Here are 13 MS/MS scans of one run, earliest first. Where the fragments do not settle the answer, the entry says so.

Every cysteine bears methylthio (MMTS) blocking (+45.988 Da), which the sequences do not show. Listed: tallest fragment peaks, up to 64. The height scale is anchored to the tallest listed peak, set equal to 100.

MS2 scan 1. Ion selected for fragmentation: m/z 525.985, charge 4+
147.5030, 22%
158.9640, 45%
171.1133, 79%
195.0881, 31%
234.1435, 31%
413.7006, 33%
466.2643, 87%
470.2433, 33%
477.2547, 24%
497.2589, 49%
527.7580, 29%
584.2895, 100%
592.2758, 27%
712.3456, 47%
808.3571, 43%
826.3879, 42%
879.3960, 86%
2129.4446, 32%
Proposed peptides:
* ANKDGDGSGNEDINQSGHQR at M+2 - 90%
Bond coverage: 7 of 19
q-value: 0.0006
Observed mass: 2099.911 Da (M+2 peak)
Matched peaks: 497.26: y4, 584.29: y5, 712.35: y6, 826.39: y7, 413.70: y7++, 470.24: y8++, 527.76: y9++, 592.28: y10++, 195.09: int GH

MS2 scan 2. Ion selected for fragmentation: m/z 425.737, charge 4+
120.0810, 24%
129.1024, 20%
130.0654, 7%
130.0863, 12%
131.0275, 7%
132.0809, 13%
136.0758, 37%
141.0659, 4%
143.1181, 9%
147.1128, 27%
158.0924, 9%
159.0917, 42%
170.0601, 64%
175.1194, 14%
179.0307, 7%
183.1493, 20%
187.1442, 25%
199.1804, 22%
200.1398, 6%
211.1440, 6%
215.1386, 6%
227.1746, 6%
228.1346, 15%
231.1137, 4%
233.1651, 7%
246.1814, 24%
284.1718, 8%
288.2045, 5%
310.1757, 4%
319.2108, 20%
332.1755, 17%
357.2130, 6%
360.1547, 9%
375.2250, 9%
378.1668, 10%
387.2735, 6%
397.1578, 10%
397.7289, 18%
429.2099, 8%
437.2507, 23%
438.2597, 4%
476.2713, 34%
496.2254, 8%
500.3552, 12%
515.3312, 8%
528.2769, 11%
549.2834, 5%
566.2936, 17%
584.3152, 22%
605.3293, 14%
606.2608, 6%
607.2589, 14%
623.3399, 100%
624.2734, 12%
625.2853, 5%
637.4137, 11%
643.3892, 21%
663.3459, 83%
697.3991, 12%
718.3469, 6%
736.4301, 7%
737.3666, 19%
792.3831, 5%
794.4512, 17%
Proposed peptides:
* NKGEVYTIPLGGSVHK at M+1 - 99%
Bond coverage: 8 of 15
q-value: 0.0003
Observed mass: 1698.919 Da (M+1 peak)
Matched peaks: 147.11: y1, 284.17: y2, 584.32: y6, 697.40: y7, 794.45: y8, 397.73: y8++, 429.21: b4, 528.28: b5, 792.38: b7, 129.10: y1-H2O, 130.09: y1-NH3, 136.08: imm(Y)

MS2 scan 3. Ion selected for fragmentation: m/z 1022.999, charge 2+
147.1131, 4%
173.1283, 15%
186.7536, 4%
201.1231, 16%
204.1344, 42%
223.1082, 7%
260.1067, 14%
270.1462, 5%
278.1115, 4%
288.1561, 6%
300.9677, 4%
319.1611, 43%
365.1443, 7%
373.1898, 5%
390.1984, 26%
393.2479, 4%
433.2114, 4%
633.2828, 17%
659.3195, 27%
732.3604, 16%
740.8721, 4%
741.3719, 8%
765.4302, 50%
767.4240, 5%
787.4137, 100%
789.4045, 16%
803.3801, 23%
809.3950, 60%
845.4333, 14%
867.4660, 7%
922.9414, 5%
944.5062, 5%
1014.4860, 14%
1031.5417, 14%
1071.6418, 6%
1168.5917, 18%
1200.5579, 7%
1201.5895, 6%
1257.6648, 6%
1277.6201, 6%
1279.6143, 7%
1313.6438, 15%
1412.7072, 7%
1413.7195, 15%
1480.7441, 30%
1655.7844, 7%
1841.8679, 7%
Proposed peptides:
* SISYNPSQHSVLVNEAN[Deamidated]GK - 99%
Bond coverage: 13 of 18
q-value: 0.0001
Observed mass: 2043.983 Da
Matched peaks: 147.11: y1, 204.13: y2, 319.16: y3, 390.20: y4, 633.28: y6, 732.36: y7, 845.43: y8, 944.51: y9, 1031.54: y10, 1168.59: y11, 1480.74: y14, 740.87: y14++, 922.94: y17++, 201.12: b2, 288.16: b3, 1200.56: b11, 1313.64: b12, 1412.71: b13, 1655.78: b15, 1841.87: b17, 1279.61: y12-NH3, 270.15: b3-H2O, 433.21: b4-H2O, 173.13: a2, 1014.49: precursor-NH3++, 278.11: int YN, 365.14: int SYN

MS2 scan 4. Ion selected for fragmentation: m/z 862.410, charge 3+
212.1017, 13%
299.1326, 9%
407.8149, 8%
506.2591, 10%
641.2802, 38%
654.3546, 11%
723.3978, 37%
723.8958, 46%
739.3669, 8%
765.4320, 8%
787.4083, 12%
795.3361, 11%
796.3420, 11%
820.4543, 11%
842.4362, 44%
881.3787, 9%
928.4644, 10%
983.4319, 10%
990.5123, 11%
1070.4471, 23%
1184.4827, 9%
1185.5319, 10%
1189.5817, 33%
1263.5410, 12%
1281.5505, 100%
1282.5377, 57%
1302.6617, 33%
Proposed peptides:
* NKNPTVYSN[Deamidated]GLIPNSSTSSDNSTGK at M+2 - 85%
* anything else - 15%
Bond coverage: 8 of 24
Observed mass: 2584.208 Da (M+2 peak)
Matched peaks: 506.26: y5, 795.34: y8, 983.43: y10, 1070.45: y11, 1184.48: y12, 1281.55: y13, 641.28: y13++, 654.35: b6, 1189.58: b11, 1302.66: b12, 1263.54: y13-H2O, 212.10: int NP, 299.13: int PNS, 796.34: y8 13C

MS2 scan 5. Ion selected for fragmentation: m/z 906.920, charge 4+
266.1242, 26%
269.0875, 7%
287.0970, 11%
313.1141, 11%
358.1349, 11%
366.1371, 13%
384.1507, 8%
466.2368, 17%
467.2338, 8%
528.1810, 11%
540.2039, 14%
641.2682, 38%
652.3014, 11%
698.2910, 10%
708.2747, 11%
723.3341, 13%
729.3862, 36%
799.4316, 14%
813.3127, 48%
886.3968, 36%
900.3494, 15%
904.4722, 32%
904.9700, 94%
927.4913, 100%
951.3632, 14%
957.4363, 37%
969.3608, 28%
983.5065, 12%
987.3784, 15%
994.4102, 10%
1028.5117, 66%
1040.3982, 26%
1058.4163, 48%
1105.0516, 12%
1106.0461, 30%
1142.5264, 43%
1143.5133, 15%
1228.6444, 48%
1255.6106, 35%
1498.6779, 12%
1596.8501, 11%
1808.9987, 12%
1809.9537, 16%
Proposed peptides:
* HQM[Oxidation]DLGDSSANGNAN[Deamidated]GASAPNGPTISLTPTPNENKK at M+2 - 40%
* HQM[Oxidation]DLGDSSANGNANGASAPN[Deamidated]GPTISLTPTPNENKK at M+2 - 35%
* HQM[Oxidation]DLGDSSAN[Deamidated]GNANGASAPNGPTISLTPTPNENKK at M+2 - 10%
* anything else - 15%
Observed mass: 3623.651 Da (M+2 peak)
Matched peaks under the best match: 729.39: y6, 927.49: y8, 1228.64: y11, 1596.85: y15, 904.47: y17++, 983.51: y19++, 1105.05: y22++, 266.12: b2, 528.18: b4, 641.27: b5, 698.29: b6, 813.31: b7, 900.35: b8, 987.38: b9, 1058.42: b10, 969.36: b9-H2O, 1040.40: b10-H2O, 358.13: int NEN, 904.97: y17++ 13C

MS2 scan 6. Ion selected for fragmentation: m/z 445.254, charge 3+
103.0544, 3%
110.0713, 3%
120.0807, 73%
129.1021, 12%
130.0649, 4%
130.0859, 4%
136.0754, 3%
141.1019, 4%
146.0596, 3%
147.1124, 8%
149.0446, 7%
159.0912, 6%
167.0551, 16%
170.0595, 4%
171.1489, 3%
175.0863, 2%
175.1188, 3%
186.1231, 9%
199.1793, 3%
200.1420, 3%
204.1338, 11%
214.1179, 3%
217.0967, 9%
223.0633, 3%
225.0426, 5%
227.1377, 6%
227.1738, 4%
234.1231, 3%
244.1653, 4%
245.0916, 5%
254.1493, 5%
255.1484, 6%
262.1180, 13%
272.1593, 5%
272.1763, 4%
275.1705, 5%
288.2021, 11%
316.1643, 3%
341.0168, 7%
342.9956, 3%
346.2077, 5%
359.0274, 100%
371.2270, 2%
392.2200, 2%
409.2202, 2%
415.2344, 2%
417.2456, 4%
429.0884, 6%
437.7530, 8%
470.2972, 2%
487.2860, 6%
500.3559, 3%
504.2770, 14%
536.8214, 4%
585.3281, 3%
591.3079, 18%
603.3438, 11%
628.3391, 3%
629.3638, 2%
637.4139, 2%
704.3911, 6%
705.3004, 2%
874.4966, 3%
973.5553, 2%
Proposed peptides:
* TVLNYIIGVVGW - 75%
* anything else - 25%
Observed mass: 1332.740 Da
Matched peaks: 262.12: y2, 591.31: b5, 704.39: b6, 874.50: b8, 973.56: b9, 136.08: imm(Y), 159.09: imm(W)

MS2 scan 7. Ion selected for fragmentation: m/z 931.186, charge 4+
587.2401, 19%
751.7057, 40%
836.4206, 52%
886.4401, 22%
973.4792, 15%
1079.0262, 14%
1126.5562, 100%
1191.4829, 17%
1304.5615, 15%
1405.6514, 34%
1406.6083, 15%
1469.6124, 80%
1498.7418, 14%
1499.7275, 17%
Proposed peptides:
* EDHPAPATESSSLM[Oxidation]PPANTTATPLNSNHPSYNSIR at M+1 - 60%
* anything else - 40%
Observed mass: 3720.715 Da (M+1 peak)
Matched peaks: 836.42: y7, 973.48: y8, 1498.74: y13, 886.44: y16++, 1126.56: y21++, 1469.61: b14, 1191.48: b12-H2O, 1304.56: b13-H2O

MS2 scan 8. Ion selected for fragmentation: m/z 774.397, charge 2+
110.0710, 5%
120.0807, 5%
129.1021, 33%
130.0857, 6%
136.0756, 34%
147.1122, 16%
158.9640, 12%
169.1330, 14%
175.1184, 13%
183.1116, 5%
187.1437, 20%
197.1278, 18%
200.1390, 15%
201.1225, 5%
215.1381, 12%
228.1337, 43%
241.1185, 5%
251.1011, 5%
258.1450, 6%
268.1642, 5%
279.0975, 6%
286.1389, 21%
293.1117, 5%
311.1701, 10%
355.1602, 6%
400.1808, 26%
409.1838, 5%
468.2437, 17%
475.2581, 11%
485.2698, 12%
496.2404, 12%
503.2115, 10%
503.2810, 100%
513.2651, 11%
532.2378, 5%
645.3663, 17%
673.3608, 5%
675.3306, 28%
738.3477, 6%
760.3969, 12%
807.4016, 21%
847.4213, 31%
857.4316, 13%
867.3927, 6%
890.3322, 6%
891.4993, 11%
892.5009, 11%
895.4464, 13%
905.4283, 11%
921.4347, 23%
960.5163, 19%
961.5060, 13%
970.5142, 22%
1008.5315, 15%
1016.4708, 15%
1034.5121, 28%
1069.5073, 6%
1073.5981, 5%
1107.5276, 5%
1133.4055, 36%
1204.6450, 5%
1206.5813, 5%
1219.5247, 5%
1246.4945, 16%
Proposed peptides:
* GDINILM[Oxidation]VGDPSTAK at M+1 - 99%
Bond coverage: 7 of 14
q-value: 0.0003
Observed mass: 1546.779 Da (M+1 peak)
Matched peaks: 147.11: y1, 503.28: y5, 675.33: y7, 921.43: y9, 1034.51: y10, 286.14: b3, 400.18: b4, 513.27: b5, 129.10: y1-H2O, 130.09: y1-NH3, 200.14: y2-H2O, 201.12: y2-NH3, 485.27: y5-H2O, 857.43: y9-CH4SO, 970.51: y10-CH4SO, 496.24: b5-NH3, 258.15: a3

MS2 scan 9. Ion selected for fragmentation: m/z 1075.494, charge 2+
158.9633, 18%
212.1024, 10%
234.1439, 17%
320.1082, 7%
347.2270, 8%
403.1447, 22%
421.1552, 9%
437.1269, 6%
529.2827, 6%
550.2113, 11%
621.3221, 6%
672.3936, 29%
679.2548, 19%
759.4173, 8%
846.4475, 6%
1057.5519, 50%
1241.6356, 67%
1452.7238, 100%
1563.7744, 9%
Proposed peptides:
* GCLTFEPNPSPNSSPDLLSK at M+1 - 85%
* anything else - 15%
Bond coverage: 10 of 19
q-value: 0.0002
Observed mass: 2148.973 Da (M+1 peak)
Matched peaks: 234.14: y2, 347.23: y3, 672.39: y6, 759.42: y7, 846.45: y8, 1057.55: y10, 529.28: y10++, 1241.64: y12, 621.32: y12++, 1452.72: y14, 320.11: b3, 421.16: b4, 1563.77: y15-H2O, 403.14: b4-H2O, 550.21: b5-H2O, 679.25: b6-H2O, 212.10: int PN

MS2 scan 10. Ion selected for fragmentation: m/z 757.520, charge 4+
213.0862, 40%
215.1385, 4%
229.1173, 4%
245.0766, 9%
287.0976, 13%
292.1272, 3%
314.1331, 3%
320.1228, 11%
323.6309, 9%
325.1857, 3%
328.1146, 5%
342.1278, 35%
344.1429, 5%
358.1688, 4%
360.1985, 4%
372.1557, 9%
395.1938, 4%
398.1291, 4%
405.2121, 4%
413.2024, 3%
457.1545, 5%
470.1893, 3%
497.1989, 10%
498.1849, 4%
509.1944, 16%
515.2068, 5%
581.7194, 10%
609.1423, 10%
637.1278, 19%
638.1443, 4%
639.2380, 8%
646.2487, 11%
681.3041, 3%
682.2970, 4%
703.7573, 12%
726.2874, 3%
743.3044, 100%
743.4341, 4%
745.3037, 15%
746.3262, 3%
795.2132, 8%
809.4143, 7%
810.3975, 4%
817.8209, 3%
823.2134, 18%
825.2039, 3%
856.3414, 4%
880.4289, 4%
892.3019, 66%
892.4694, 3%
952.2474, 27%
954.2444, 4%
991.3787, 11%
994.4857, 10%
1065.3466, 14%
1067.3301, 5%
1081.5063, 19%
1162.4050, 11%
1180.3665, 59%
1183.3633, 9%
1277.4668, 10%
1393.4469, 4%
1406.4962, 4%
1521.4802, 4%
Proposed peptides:
* CSNCHWELDPDEVEDGNVCPHCNAR at M+1 - 99%
Bond coverage: 16 of 24
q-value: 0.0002
Observed mass: 3026.051 Da (M+1 peak)
Matched peaks: 360.20: y3, 509.19: y4, 646.25: y5, 323.63: y5++, 743.30: y6, 372.16: y6++, 892.30: y7, 991.38: y8, 581.72: y10++, 1277.47: y11, 639.24: y11++, 1406.50: y12, 703.76: y12++, 817.82: y14++, 637.13: b5, 823.21: b6, 952.25: b7, 1065.35: b8, 1180.37: b9, 1521.48: b12, 726.29: y6-NH3, 609.14: a5, 795.21: a6, 213.09: int DP, 229.12: int LD, 245.08: int DE, 287.10: int DGN, 328.11: int DPD, 342.13: int PDE, 344.14: int DEV, 457.15: int DPDE

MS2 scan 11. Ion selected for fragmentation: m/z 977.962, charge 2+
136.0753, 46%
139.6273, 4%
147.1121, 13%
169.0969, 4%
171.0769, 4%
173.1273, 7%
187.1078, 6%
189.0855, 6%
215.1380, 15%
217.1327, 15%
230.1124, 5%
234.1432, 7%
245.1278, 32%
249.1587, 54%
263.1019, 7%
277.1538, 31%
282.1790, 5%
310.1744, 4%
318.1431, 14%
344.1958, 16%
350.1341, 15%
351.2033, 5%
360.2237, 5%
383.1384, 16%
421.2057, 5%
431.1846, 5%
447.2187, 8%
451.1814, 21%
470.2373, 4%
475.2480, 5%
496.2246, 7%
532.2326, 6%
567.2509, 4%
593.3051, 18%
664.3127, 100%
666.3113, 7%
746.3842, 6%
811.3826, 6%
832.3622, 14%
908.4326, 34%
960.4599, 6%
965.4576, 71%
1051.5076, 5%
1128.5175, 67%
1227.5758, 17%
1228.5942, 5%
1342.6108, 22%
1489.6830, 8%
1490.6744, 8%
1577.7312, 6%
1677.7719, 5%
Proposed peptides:
* YLTSFDVYGPFPALCSK at M+1 - 99%
Bond coverage: 13 of 16
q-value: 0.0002
Observed mass: 1953.909 Da (M+1 peak)
Matched peaks: 147.11: y1, 234.14: y2, 383.14: y3, 496.22: y4, 664.31: y6, 811.38: y7, 908.43: y8, 965.46: y9, 1128.52: y10, 1227.58: y11, 1342.61: y12, 1489.68: y13, 1677.77: y15, 277.15: b2, 447.22: b4-H2O, 249.16: a2, 169.10: int PA, 171.08: int TS-H2O, 189.09: int TS, 215.14: int LT, 217.13: int PF-CO, 245.13: int PF, 263.10: int FD, 282.18: int PAL, 318.14: int YGP, 350.13: int SFD, 451.18: int TSFD, 136.08: imm(Y), 1490.67: y13 13C

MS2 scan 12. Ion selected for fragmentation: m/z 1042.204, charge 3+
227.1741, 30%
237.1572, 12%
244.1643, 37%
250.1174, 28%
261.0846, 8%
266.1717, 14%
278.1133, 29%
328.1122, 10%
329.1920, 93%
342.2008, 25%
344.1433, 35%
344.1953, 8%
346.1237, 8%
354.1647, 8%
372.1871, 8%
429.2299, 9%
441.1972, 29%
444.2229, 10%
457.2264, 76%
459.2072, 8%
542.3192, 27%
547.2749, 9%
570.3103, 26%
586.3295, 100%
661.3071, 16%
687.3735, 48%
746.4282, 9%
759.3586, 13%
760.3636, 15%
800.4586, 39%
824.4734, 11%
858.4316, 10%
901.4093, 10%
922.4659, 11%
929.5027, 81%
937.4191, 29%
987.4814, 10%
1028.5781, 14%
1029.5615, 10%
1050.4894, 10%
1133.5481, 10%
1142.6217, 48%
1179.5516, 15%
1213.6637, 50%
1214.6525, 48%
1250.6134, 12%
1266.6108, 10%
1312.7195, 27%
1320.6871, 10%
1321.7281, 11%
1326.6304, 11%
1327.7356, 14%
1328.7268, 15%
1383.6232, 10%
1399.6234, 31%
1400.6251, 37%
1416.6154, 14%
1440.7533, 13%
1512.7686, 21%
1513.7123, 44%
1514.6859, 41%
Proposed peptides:
* NYSTTQEILEFITAAQVANVELTPSNIR at M+2 - 90%
* NYSTTQEILEFITAAQ[Deamidated]VANVELTPSNIR at M+1 - 5%
A deamidated peptide is hard to tell from a heavier isotope of the unmodified one.
Bond coverage: 15 of 27
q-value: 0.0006
Observed mass: 3123.590 Da (M+2 peak)
Matched peaks under the best match: 586.33: y5, 687.37: y6, 344.20: y6++, 800.46: y7, 929.50: y8, 1028.58: y9, 1142.62: y10, 1213.66: y11, 1312.72: y12, 1440.75: y13, 1214.65: y22++, 278.11: b2, 937.42: b8, 1050.49: b9, 1179.55: b10, 1326.63: b11, 1320.69: y24-NH3++, 261.08: b2-NH3, 250.12: a2, 227.17: int IL, 342.20: int VEL, 372.19: int TAAQ

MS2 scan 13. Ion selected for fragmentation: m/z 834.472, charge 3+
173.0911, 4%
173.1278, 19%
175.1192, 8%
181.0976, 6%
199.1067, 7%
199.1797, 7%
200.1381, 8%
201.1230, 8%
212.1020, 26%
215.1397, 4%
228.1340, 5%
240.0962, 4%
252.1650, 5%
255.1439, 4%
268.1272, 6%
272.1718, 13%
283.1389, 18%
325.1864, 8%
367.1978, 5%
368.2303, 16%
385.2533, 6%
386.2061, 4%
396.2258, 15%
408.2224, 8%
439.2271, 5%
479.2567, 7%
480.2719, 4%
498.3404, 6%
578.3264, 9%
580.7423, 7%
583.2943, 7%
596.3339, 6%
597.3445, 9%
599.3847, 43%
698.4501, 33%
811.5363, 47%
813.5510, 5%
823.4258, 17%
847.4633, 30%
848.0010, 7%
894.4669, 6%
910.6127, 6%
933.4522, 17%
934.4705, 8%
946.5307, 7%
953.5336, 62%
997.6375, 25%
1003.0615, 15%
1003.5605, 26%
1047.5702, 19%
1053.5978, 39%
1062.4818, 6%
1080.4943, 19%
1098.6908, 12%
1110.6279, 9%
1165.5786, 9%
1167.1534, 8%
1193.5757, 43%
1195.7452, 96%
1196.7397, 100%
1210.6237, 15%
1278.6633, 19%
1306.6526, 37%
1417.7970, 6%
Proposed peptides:
* APNITVPDYSIIPTSVLVTLLPR and a sodium ion in place of a proton (+21.982 Da), position not fixed by the fragments - 90%
Observed mass: 2500.394 Da
Matched peaks: 175.12: y1, 272.17: y2, 385.25: y3, 498.34: y4, 599.38: y5, 698.45: y6, 811.54: y7, 910.61: y8, 997.64: y9, 1098.69: y10, 1195.75: y11, 953.53: y17++, 1003.06: y18++, 1053.60: y19++, 1167.15: y21++, 283.14: b3, 396.23: b4, 596.33: b6, 1080.49: b10, 1193.58: b11, 1306.65: b12, 368.23: y3-NH3, 479.26: b5-H2O, 578.33: b6-H2O, 1062.48: b10-H2O, 255.14: a3, 1165.58: a11, 1278.66: a12, 173.13: int TV-CO, 181.10: int PT-H2O, 199.11: int PT, 200.14: int NI-CO, 201.12: int TV, 212.10: int PN, 215.14: int IT, 228.13: int NI, 325.19: int PNI, 1003.56: y18++ 13C, 1196.74: y11 13C

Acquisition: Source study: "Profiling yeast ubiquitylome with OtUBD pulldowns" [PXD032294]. The sample material stems from Saccharomyces cerevisiae. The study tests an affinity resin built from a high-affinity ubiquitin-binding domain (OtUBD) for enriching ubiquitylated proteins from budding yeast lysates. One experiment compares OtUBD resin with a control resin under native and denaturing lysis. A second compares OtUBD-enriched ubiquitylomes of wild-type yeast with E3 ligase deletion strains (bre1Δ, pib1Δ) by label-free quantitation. Sample conditions: material: whole cell lysate, affinity pulldown eluate; medium: YPD; time: mid-exponential phase. The protease used was trypsin. Acquisition was done on Q Exactive.